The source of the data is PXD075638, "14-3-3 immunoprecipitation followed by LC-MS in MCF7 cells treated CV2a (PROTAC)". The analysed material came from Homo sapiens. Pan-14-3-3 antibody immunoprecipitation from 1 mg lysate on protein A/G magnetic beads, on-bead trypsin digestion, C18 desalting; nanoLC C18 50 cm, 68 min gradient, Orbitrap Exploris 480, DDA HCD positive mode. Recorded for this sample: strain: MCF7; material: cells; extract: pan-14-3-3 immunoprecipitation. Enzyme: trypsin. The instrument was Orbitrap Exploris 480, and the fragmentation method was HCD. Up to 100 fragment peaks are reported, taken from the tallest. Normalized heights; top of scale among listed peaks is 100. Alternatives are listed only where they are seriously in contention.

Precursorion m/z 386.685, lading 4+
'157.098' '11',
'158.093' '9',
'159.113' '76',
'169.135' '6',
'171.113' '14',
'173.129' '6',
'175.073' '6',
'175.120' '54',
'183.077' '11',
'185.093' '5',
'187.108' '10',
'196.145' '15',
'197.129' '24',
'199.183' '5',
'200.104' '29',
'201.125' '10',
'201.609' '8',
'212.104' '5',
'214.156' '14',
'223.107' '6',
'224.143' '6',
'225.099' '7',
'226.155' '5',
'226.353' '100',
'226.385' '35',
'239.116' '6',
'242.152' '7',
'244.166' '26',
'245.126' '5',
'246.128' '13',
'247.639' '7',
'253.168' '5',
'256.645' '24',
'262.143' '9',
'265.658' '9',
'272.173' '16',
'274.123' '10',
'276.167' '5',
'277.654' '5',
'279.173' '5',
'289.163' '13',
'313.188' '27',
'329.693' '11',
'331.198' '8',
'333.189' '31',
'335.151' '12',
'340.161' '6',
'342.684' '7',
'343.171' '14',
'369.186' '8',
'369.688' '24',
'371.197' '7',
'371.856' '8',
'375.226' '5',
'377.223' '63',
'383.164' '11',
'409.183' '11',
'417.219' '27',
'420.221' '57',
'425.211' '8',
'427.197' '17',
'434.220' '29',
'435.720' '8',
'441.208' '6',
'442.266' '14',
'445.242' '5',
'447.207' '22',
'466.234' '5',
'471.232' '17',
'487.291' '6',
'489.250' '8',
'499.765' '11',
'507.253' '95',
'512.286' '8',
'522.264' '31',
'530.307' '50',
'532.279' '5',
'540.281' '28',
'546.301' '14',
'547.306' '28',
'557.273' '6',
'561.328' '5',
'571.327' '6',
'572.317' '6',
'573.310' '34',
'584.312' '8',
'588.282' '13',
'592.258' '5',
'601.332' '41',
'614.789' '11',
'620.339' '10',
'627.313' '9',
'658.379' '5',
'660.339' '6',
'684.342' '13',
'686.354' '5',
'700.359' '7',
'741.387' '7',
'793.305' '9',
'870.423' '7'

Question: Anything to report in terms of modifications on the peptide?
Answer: Yes. Present: carbamidomethylation on C12.

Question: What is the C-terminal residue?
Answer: Residue: arginine (R).

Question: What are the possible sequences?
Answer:
* SVEDDKEGHLVC(+57.02)R, very strong

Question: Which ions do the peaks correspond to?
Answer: 175.120 -> y1 +R, 335.151 -> y2 +C(+57.02), 434.220 -> y3 +V, 547.306 -> y4 +L, 342.684 -> y5²⁺ +H, 741.387 -> y6 +G, 371.197 -> y6²⁺, 870.423 -> y7 +E, 435.720 -> y7²⁺, 499.765 -> y8²⁺ +K, 557.273 -> y9²⁺ +D, 371.856 -> y9³⁺, 614.789 -> y10²⁺ +D, 340.161 -> y11⁴⁺ +E, 187.108 -> b2 +SV, 158.093 -> y1-NH3, 159.113 -> a2